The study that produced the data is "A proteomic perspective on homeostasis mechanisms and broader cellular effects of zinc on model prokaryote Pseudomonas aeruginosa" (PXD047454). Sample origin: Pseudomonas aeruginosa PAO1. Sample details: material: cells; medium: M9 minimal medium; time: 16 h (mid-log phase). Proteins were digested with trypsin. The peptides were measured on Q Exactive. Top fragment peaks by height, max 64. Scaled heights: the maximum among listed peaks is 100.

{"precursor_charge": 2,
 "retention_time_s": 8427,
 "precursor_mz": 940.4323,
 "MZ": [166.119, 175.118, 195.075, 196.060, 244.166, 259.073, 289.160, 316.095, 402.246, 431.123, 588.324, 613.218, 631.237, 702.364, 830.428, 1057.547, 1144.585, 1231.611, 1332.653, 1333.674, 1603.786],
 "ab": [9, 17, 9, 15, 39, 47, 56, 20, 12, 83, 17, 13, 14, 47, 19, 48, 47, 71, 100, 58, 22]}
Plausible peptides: {"EM[+15.9949]GDVTSSNIQNWLGGR": "99%"}
Chemical formula: C77H122N24O29S | Precursor error: -1.6 ppm | Share of listed intensity explained: 81% | Backbone bonds with an ion: 11 of 16 | From protein: Methyl-accepting chemotaxis protein PctA (pctA, G3XD24) | Position in protein: 48-64 | Neutral mass: 1878.850 Da
Peak identities:
y1	175.118
b2-H2O	259.073
y3	289.160
b3-H2O	316.095
y4	402.246
b4-H2O	431.123
y5	588.324
b6-H2O	631.237
y6	702.364
y7	830.428
y9	1057.547
y10	1144.585
y11	1231.611
y12	1332.653
y15	1603.786